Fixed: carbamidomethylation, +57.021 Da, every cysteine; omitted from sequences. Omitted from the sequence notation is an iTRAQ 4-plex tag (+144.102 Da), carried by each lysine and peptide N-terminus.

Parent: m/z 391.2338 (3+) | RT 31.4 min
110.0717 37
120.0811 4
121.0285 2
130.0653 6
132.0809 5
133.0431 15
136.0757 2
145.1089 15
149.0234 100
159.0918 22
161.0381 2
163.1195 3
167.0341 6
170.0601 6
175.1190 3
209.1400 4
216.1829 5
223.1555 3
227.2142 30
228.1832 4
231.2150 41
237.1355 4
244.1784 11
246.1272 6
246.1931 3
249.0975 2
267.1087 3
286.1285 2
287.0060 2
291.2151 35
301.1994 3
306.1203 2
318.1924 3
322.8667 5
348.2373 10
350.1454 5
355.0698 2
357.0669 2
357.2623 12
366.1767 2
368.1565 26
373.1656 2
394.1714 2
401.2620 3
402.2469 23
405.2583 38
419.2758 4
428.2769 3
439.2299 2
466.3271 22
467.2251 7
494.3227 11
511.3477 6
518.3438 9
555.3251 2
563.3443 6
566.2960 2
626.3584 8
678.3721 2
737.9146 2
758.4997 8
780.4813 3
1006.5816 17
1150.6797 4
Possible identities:
1. VLHCIGGK	99%
Modified residues: only the fixed ones
Formula: C46[13C]6H90N14[15N]2O12S
Theoretical neutral mass: 1170.6787 Da
Mass error: +0.8 ppm
Bond coverage: 7 of 7
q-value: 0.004
Protein: Bifunctional protein GlmU (glmU, Q50986)
Protein positions: 26-33
Taxon: Neisseria gonorrhoeae
Fragment annotation: immonium H = 110.0717, immonium C(cam) = 133.0431, tag ion = 145.1089, a1 = 216.1829, b1 = 244.1784, y1 = 291.2151, y2 = 348.2373, b2 = 357.2623, y3 = 405.2583, a3 = 466.3271, b3 = 494.3227, y4 = 518.3438, y5 = 678.3721

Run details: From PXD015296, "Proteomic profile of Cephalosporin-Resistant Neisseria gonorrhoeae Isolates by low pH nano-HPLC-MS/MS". Material from Neisseria gonorrhoeae was analysed. Recorded for this sample: material: cells; medium: GC agar; time: 20 h growth; extract: whole-cell lysate, tryptic peptides; itraq channels: reference strain ATCC 49226 (114) and three cephalosporin-resistant clinical isolates (115, 116, 117). Enzyme: trypsin. Instrument = Q Exactive.